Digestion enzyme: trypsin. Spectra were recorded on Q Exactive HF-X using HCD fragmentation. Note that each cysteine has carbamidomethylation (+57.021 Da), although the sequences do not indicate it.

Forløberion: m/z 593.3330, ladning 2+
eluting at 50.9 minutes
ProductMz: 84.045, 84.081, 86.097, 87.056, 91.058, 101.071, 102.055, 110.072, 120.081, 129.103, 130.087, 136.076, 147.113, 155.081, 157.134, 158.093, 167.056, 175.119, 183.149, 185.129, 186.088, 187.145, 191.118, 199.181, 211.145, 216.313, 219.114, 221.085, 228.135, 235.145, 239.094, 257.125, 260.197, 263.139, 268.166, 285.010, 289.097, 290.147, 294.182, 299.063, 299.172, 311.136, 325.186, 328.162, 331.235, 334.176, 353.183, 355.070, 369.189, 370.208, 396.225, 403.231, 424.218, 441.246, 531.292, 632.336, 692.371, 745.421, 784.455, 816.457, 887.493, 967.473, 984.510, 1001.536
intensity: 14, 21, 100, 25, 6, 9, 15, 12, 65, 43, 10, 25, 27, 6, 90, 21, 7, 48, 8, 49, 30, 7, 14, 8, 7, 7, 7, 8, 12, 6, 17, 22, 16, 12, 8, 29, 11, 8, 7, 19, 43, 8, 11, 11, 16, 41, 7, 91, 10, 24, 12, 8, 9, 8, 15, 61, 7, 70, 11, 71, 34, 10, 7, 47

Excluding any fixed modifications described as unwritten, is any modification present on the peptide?
No, none.

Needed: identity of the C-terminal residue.
R (arginine).

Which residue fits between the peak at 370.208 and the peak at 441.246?
The spacing comes out at 71.038. That corresponds to alanine (A), residue mass 71.037.

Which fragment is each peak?
175.119	y1
632.336	y5
745.421	y6
816.457	y7
887.493	y8
1001.536	y9
185.129	b2
299.172	b3
370.208	b4
441.246	b5
158.093	y1-NH3
984.510	y9-NH3
353.183	b4-NH3
424.218	b5-NH3
157.134	a2
186.088	internal NA
228.135	internal LN
257.125	internal NAA
84.045	E-H2O immonium
86.097	L/I immonium
87.056	N immonium
101.071	Q immonium
102.055	E immonium

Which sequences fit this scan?
ALNAALSQIER
Estimated confidence: almost certain

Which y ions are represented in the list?
y1, y5, y6, y7, y8 and y9.

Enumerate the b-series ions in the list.
b2, b3, b4 and b5.